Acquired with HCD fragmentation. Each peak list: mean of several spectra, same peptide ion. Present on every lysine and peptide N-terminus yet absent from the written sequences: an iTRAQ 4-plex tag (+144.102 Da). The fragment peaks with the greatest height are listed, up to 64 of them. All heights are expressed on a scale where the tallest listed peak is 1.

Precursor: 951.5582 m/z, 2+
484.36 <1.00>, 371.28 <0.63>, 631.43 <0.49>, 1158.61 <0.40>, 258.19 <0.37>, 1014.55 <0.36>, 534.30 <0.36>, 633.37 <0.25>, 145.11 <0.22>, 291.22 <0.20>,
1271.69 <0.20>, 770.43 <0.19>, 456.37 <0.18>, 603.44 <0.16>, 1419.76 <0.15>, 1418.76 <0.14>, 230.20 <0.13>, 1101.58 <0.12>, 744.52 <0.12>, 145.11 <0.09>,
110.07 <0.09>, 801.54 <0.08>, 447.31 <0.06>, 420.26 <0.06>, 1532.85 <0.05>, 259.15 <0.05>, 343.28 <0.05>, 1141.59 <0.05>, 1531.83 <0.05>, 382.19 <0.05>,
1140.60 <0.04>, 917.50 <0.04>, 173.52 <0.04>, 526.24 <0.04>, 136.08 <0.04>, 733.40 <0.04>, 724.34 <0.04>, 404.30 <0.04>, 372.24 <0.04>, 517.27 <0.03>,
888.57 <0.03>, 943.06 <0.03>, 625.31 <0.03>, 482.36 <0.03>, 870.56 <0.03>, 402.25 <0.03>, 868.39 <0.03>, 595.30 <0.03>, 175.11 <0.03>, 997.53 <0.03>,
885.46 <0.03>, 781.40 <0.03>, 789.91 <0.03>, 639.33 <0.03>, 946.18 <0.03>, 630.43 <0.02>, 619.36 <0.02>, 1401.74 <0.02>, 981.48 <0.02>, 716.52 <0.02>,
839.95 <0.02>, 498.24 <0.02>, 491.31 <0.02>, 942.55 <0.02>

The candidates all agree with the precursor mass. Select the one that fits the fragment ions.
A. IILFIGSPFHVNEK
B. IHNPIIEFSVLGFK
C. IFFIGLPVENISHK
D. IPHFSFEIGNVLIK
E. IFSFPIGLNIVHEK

Choice A, IILFIGSPFHVNEK.

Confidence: near certain
Assignments:
| m/z | ion |
|---|---|
| 291.22 | y1 |
| 420.26 | y2 |
| 534.30 | y3 |
| 633.37 | y4 |
| 770.43 | y5 |
| 917.50 | y6 |
| 1014.55 | y7 |
| 1101.58 | y8 |
| 1158.61 | y9 |
| 1271.69 | y10 |
| 1418.76 | y11 |
| 1531.83 | y12 |
| 258.19 | b1 |
| 371.28 | b2 |
| 484.36 | b3 |
| 631.43 | b4 |
| 744.52 | b5 |
| 801.54 | b6 |
| 888.57 | b7 |
| 402.25 | y2-18 |
| 517.27 | y3-17 |
| 1140.60 | y9-18 |
| 1141.59 | y9-17 |
| 1401.74 | y11-17 |
| 870.56 | b7-18 |
| 230.20 | a1 |
| 343.28 | a2 |
| 456.37 | a3 |
| 603.44 | a4 |
| 716.52 | a5 |
| 942.55 | parent-18^2+ |
| 382.19 | int(PFH) |
| 498.24 | int(FHVN) |
| 595.30 | int(PFHVN) |
| 724.34 | int(PFHVNE) |
| 110.07 | immonium H |
| 145.11 | cleaved tag |
| 943.06 | parent-18^2+ isotope |
| 1419.76 | y11 isotope |
| 1532.85 | y12 isotope |